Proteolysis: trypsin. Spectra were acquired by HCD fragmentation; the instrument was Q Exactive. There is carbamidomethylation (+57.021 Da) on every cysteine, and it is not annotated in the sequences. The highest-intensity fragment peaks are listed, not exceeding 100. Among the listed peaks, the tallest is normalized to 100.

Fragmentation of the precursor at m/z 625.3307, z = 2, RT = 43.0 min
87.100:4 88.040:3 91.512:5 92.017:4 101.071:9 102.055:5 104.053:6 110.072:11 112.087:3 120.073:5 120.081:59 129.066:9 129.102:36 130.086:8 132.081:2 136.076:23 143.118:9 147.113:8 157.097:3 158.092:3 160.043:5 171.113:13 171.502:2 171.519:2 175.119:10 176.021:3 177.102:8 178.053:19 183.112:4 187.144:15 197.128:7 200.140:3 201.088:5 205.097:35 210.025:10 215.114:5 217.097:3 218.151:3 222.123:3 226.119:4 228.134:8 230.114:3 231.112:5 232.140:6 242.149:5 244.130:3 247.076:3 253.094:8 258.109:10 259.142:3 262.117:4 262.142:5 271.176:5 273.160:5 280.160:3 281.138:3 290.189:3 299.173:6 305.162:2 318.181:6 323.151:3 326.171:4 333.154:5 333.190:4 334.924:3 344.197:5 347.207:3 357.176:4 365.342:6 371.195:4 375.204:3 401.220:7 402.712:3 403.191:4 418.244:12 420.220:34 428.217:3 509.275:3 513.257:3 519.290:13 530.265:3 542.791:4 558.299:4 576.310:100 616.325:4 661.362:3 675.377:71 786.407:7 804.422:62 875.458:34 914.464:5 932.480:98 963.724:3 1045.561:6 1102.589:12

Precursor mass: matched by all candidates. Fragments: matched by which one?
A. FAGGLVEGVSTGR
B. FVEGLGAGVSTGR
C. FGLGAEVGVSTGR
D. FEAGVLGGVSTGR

Best fit: C
Per candidate, the matched b and y ions number 10 for A, 7 for B, 16 for C and 7 for D.

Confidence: very strong
Fragment matches: internal-GA-CO (101.071), imm(E) (102.055), imm(R-NH3) (112.087), imm(F) (120.081), internal-GA (129.066), internal-VG-CO (129.102), internal-GL-CO (143.118), internal-VG (157.097), y1-NH3 (158.092), internal-GL (171.113), y1 (175.119), a2 (177.102), internal-AE (201.088), b2 (205.097), y2-NH3 (215.114), internal-GVS-H2O (226.119), internal-GLG (228.134), y2 (232.140), internal-LGA (242.149), internal-GVS (244.130), internal-GAE (258.109), a3 (290.189), internal-GLGA (299.173), b3 (318.181), y3 (333.190), a4 (347.207), internal-GAEV (357.176), internal-LGAE (371.195), b4 (375.204), y8++ (402.712), y4-NH3 (403.191), y4 (420.220), y5 (519.290), y12-H2O++ (542.791), y6-H2O (558.299), y6 (576.310), parent-H2O++ (616.325), y7 (675.377), y8-H2O (786.407), y8 (804.422), y9 (875.458), y10-H2O (914.464), y10 (932.480), y11 (1045.561), y12 (1102.589)